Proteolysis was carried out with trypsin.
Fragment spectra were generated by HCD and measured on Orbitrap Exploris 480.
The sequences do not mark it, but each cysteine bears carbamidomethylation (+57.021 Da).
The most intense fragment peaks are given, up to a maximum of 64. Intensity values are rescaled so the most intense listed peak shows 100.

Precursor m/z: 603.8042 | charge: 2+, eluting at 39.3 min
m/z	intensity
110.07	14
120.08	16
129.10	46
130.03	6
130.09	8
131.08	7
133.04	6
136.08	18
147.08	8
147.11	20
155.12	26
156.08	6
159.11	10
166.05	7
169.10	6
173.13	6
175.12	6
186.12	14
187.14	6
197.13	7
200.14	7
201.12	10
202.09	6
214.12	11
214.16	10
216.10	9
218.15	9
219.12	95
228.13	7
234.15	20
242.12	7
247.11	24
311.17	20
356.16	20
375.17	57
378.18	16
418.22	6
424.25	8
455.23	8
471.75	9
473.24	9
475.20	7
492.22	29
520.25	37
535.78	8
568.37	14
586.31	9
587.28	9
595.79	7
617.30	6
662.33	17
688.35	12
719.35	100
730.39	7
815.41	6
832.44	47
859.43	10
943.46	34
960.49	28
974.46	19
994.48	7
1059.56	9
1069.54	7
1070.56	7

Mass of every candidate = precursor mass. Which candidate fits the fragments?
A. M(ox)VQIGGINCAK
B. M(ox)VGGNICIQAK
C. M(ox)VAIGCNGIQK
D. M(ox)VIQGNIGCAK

Choose A, M(ox)VQIGGINCAK. Tally of matched b and y ions: 11 for A, 6 for B, 5 for C and 8 for D.

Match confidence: secure, 99%
Ion assignments:
| m/z | ion |
|---|---|
| 147.11 | y_1+ +K |
| 218.15 | y_2+ +A |
| 378.18 | y_3+ +C |
| 492.22 | y_4+ +N |
| 662.33 | y_6+ +GI |
| 719.35 | y_7+ +G |
| 832.44 | y_8+ +I |
| 960.49 | y_9+ +Q |
| 1059.56 | y_10+ +V |
| 247.11 | b_2+ +M(ox)V |
| 375.17 | b_3+ +Q |
| 129.10 | y_1-H2O+ |
| 130.09 | y_1-NH3+ |
| 200.14 | y_2-H2O+ |
| 201.12 | y_2-NH3+ |
| 475.20 | y_4-NH3+ |
| 815.41 | y_8-NH3+ |
| 943.46 | y_9-NH3+ |
| 311.17 | b_3-CH4SO+ |
| 424.25 | b_4-CH4SO+ |
| 219.12 | a_2+ |
| 228.13 | internal VQ |
| 133.04 | immonium C(cam) |